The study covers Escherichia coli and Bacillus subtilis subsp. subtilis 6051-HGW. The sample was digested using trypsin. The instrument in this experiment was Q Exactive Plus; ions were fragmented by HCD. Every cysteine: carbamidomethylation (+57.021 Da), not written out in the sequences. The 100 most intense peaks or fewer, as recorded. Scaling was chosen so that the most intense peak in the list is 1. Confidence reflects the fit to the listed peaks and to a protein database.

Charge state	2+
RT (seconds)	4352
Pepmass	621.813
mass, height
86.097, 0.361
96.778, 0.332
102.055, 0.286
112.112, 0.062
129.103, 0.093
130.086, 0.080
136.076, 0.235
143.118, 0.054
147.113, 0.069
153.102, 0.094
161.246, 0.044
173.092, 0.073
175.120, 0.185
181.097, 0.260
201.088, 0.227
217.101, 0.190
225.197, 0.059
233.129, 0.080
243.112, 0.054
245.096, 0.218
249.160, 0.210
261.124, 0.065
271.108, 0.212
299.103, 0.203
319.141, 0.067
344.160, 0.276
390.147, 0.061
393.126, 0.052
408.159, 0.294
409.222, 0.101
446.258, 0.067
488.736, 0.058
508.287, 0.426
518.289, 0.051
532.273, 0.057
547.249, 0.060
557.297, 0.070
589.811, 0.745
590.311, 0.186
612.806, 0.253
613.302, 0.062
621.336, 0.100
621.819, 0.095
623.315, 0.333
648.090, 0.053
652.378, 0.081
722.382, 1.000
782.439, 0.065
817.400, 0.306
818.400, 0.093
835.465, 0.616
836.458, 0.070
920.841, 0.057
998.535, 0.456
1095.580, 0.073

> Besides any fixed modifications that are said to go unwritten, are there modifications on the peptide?
Yes, it is modified: oxidation on M1.

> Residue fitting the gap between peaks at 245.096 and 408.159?
They sit 163.063 apart, and that matches tyrosine (Y) (residue mass 163.063).

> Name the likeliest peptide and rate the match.
1) M[Oxidation]PYIVDVYAR (almost certain, 99%)

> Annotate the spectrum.
* 86.097 = imm(L/I)
* 136.076 = imm(Y)
* 175.120 = y1
* 181.097 = b2-CH4SO
* 217.101 = a2
* 233.129 = internal PY-CO
* 245.096 = b2
* 261.124 = internal PY
* 344.160 = b3-CH4SO
* 390.147 = b3-H2O
* 408.159 = b3
* 409.222 = y3
* 508.287 = y4
* 589.811 = p-CH4SO²⁺
* 590.311 = p-CH4SO²⁺ iso1
* 612.806 = p-H2O²⁺
* 613.302 = p-H2O²⁺ iso1
* 722.382 = y6
* 835.465 = y7
* 998.535 = y8
* 1095.580 = y9

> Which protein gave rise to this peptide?
Enolase (eno, P37869, Bacillus subtilis), residues 1 to 10.

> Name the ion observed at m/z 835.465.
The identity of the m/z 835.465 peak is y7: the last 7 residues (IVDVYAR), charge 1+.

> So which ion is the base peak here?
m/z 722.382 is assigned as y6, that is, the last 6 residues (VDVYAR), charge 1+.

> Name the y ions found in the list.
y1, y3, y4, y6, y7, y8 and y9.